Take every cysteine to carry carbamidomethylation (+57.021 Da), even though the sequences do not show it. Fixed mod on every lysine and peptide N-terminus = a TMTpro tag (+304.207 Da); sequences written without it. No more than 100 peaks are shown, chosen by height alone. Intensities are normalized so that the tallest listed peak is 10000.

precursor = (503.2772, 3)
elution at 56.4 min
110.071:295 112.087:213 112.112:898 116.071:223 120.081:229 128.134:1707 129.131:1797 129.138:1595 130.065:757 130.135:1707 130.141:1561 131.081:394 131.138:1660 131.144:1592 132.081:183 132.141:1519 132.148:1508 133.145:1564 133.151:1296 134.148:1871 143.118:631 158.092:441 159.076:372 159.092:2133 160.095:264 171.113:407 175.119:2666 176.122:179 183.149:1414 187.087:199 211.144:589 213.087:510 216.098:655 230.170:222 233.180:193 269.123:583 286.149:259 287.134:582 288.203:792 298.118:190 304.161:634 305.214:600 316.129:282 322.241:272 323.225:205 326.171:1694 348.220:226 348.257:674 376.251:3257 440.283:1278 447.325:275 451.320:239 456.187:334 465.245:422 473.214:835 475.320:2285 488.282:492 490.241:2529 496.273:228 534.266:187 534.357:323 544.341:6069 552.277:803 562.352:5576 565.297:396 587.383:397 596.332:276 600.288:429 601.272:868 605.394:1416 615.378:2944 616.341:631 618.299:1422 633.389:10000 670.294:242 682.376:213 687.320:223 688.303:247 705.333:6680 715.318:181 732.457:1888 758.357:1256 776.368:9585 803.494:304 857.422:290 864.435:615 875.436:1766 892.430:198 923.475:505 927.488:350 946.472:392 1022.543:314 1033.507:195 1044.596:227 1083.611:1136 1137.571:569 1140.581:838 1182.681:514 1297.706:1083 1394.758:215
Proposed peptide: AVSAVASQWER
Probability: 99%
Chemical formula: C60[13C]7H107N17[15N]2O20 | Precursor mass error: -1.2 ppm | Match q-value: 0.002 | Cleavage: one end was not made by the enzyme | Order taken from the database: none
Matched peaks:
175.119 → y1+
304.161 → y2+
490.241 → y3+
618.299 → y4+
705.333 → y5+
776.368 → y6+
875.436 → y7+
946.472 → y8+
1033.507 → y9+
376.251 → b1+
475.320 → b2+
562.352 → b3+
633.389 → b4+
732.457 → b5+
803.494 → b6+
158.092 → y1-NH3+
286.149 → y2-H2O+
287.134 → y2-NH3+
473.214 → y3-NH3+
600.288 → y4-H2O+
601.272 → y4-NH3+
687.320 → y5-H2O+
688.303 → y5-NH3+
758.357 → y6-H2O+
857.422 → y7-H2O+
544.341 → b3-H2O+
615.378 → b4-H2O+
348.257 → a1+
447.325 → a2+
534.357 → a3+
605.394 → a4+
131.081 → int(SA-CO)
143.118 → int(AV-CO)
159.076 → int(SA)
171.113 → int(AV)
216.098 → int(SQ)
298.118 → int(WE-H2O)
316.129 → int(WE)
112.087 → immonium R-NH3
159.092 → immonium W
305.214 → intact tag
128.134 → reporter ion
129.131 → reporter ion
129.138 → reporter ion
130.135 → reporter ion
130.141 → reporter ion
131.138 → reporter ion
131.144 → reporter ion
132.141 → reporter ion
132.148 → reporter ion
133.145 → reporter ion
133.151 → reporter ion
134.148 → reporter ion
160.095 → immonium W isotope
176.122 → y1+ isotope

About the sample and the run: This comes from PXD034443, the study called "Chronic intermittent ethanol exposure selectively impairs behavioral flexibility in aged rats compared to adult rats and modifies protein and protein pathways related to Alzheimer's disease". The biological source of the sample is Rattus norvegicus. Experimental condition: material: hippocampus; time: aged (70 weeks old at start); tmt mix: ethanol gavage and water gavage rats; fraction: 2. Protease used: trypsin. What were the spectra measured on? Q Exactive HF.